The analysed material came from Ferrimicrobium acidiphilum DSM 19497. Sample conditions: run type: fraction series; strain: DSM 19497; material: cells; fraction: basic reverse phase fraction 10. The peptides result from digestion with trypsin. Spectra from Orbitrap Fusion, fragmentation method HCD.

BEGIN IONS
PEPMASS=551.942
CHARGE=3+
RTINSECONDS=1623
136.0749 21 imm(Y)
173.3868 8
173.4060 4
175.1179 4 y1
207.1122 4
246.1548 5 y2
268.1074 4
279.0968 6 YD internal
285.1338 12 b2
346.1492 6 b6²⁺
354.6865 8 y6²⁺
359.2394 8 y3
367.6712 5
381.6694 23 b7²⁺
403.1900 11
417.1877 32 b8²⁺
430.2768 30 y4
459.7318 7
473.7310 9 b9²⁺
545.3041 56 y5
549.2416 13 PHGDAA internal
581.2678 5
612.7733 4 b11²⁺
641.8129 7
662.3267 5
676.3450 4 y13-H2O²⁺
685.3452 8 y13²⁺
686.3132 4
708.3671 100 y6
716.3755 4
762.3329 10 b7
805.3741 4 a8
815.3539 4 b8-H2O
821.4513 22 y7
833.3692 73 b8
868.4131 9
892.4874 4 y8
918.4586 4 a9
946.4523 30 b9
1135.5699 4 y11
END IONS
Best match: FHPHGDAAIYDALAR
Estimated probability: 99%
PTMs: none | Formula: C75H108N22O21 | Calculated mass: 1652.8059 Da | Share of listed intensity explained: 87% | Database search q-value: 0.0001 | Source protein: DNA topoisomerase (ATP-hydrolyzing) (gyrA, A0A0D8FTI6) | Residues: 82-96